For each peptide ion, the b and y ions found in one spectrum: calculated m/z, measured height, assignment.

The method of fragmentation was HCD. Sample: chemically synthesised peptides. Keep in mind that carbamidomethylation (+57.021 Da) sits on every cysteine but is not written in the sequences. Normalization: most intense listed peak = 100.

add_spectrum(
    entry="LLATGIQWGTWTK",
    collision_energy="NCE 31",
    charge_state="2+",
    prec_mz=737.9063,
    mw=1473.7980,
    mzs=[147.113,227.175,248.160,298.213,399.260,434.240,453.727,456.282,510.269,535.287,569.366,589.304,592.309,624.822,697.424,778.388,906.447,1019.531,1076.552,1177.600,1248.637,1361.721],
    intensities=[10.80,100.00,18.93,22.33,5.50,20.28,3.65,8.89,2.66,13.13,2.64,4.80,48.97,1.80,1.95,74.32,53.96,21.77,66.75,60.35,85.84,6.62],
    ion=["y1","b2","y2","b3","b4","y3","y7++","b5","y8++","y4","b6","y10++","y5","y11++","b7","y6","y7","y8","y9","y10","y11","y12"]
)

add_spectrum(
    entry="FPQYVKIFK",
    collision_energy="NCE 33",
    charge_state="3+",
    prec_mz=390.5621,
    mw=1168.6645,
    mzs=[147.113,245.128,294.181,373.187,382.211,399.250,407.265,511.805,535.360,536.250,634.429,797.492,925.551],
    intensities=[100.00,10.75,94.63,14.62,9.49,10.88,46.14,19.19,45.48,8.01,29.05,59.67,20.15],
    ion=["y1","b2","y2","b3","b6++","y6++","y3","y8++","y4","b4","y5","y6","y7"]
)

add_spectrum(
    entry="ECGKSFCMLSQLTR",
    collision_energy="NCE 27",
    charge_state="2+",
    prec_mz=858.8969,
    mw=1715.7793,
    mzs=[175.119,290.081,389.251,604.341,685.850,714.360,794.376,848.466,1008.497,1155.565,1242.597,1427.713],
    intensities=[40.26,18.01,31.45,24.01,28.56,42.50,45.41,17.60,52.59,56.64,100.00,18.69],
    ion=["y1","b2","y3","y5","y11++","y12++","y13++","y7","y8","y9","y10","y12"]
)

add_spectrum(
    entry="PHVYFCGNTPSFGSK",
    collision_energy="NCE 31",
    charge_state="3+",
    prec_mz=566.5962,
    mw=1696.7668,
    mzs=[147.113,234.145,235.119,263.137,291.166,311.663,322.663,334.187,362.187,438.235,488.211,497.251,525.267,538.735,622.320,644.319,723.367,804.350,837.410,861.371,894.432,975.414],
    intensities=[10.39,5.43,44.92,7.21,13.50,22.07,2.37,15.22,3.61,12.01,5.61,21.83,16.10,10.42,100.00,29.37,18.33,8.23,7.06,9.93,12.32,11.18],
    ion=["y1","y2","b2","y5++","y3","y6++","b5++","b3","y7++","y4","b8++","b4","y5","b9++","y6","b5","y7","b6","y8","b7","y9","b8"]
)

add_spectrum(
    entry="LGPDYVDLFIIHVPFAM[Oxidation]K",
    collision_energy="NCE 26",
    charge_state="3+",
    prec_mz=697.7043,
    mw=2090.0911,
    mzs=[147.113,171.113,365.185,383.193,423.221,479.763,536.305,546.256,609.307,609.839,645.324,666.381,692.369,708.375,723.894,773.429,845.434,854.960,912.474,958.518,961.000,989.511,1020.504,1071.602,1218.670],
    intensities=[10.90,24.13,12.69,19.22,26.27,22.11,15.85,12.87,100.00,19.74,8.27,54.49,20.07,27.45,82.75,89.94,52.62,67.83,57.02,22.51,45.22,89.19,15.07,15.65,13.11],
    ion=["y1","b2","y3","b4","y7++","y8++","y9++","b5","y5","y10++","b6","y11++","b12++","y6","y12++","y13++","y7","y14++","y15++","y8","y16++","y17++","b9","y9","y10"]
)

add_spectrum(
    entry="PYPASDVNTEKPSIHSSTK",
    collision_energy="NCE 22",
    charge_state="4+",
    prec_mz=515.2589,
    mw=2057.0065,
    mzs=[147.113,261.123,280.145,328.854,405.551,422.225,428.730,443.565,476.588,492.777,543.941,546.270,557.299,559.283,567.620,599.971,607.822,631.272,654.325,664.844,714.378,730.341,815.408,850.926,856.452],
    intensities=[0.54,20.79,0.93,0.26,0.26,0.79,1.08,0.83,1.85,0.40,0.85,0.67,0.86,0.63,1.21,100.00,1.71,2.35,2.83,3.52,0.49,0.63,2.03,1.18,0.79],
    ion=["y1","b2","y5++","y9+++","y11+++","y4","y8++","y12+++","y13+++","y9++","y15+++","b15+++","y10++","y5","y16+++","y17+++","y11++","b6","y18+++","y12++","y13++","b7","y15++","y16++","y8"]
)

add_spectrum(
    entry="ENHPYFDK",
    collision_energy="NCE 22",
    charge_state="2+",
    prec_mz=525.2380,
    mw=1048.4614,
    mzs=[147.113,244.093,262.140,381.152,403.695,409.208,460.717,478.204,572.271,641.268,669.324,806.383,903.363],
    intensities=[19.43,13.49,9.01,47.78,36.74,7.78,22.06,0.74,6.20,4.14,100.00,29.35,21.03],
    ion=["y1","b2","y2","b3","y6++","y3","y7++","b4","y4","b5","y5","y6","b7"]
)

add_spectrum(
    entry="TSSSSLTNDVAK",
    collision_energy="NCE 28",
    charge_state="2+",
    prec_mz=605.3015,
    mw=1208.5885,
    mzs=[147.113,189.087,218.150,276.119,317.218,432.245,467.746,511.262,546.288,554.778,647.336,760.420,847.452,934.484,1021.516,1108.548],
    intensities=[30.27,78.66,22.03,3.95,6.04,8.72,6.99,9.72,21.47,10.46,94.53,46.51,67.87,59.08,100.00,8.29],
    ion=["y1","b2","y2","b3","y3","y4","y9++","y10++","y5","y11++","y6","y7","y8","y9","y10","y11"]
)

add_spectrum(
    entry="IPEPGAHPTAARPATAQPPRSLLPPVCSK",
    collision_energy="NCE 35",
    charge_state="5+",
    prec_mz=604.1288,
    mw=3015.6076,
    mzs=[147.113,211.144,234.145,340.187,344.178,394.175,493.244,494.261,565.298,590.297,599.820,627.355,675.882,682.714,687.349,702.040,706.393,734.389,739.734,740.076,772.427,777.429,800.433,818.113,842.131,860.799,861.472,893.150,909.998,913.518,1158.136],
    intensities=[21.37,13.60,39.70,5.81,5.10,42.46,2.67,1.93,3.86,16.42,1.76,5.40,6.99,2.94,30.22,8.19,13.35,6.93,13.64,36.01,100.00,3.13,3.20,15.97,5.38,11.22,11.06,36.96,7.31,2.84,7.06],
    ion=["y1","b2","y2","b3","y6++","y3","y4","b5","b6","y5","b12++","y11++","y12++","y19+++","y6","b21+++","y20+++","b15++","b22+++","y21+++","y22+++","b23+++","y7","y23+++","b25+++","y25+++","y16++","y26+++","y17++","y8","y22++"]
)

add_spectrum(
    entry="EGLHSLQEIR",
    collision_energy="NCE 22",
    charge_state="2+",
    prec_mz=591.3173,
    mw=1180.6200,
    mzs=[175.119,187.071,288.203,300.155,417.246,437.214,441.743,498.285,524.246,526.796,545.304,637.330,658.388,745.420,765.389,882.479,894.432,1007.516],
    intensities=[17.48,6.87,60.64,3.61,10.38,39.16,100.00,19.93,13.68,64.99,21.06,7.76,22.52,75.05,5.62,18.76,27.76,7.98],
    ion=["y1","b2","y2","b3","y3","b4","y7++","y8++","b5","y9++","y4","b6","y5","y6","b7","y7","b8","b9"]
)

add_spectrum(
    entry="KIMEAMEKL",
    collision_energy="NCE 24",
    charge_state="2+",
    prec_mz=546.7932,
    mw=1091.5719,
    mzs=[132.102,242.186,260.197,373.227,389.239,426.204,481.246,502.269,520.280,573.307,591.317,704.347,720.360,833.390,851.400,961.485,964.484],
    intensities=[10.74,15.85,26.21,5.47,7.47,3.03,10.12,8.46,8.44,10.78,11.41,22.34,14.72,87.72,100.00,19.13,65.56],
    ion=["y1","b2","y2","b3","y3","y7++","b8++","b4","y4","b5","y5","b6","y6","b7","y7","b8","y8"]
)

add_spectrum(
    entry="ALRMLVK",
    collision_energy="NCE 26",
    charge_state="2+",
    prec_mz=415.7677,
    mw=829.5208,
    mzs=[147.113,185.128,236.639,246.181,293.181,323.707,341.230,342.715,359.265,380.249,472.270,490.306,585.354,646.407,684.423,759.491],
    intensities=[68.46,2.39,1.43,14.60,6.99,0.39,6.09,1.15,1.26,3.31,8.40,2.42,69.78,5.78,100.00,1.26],
    ion=["y1","b2","b4++","y2","b5++","y5++","b3","b6++","y3","y6++","b4","y4","b5","y5","b6","y6"]
)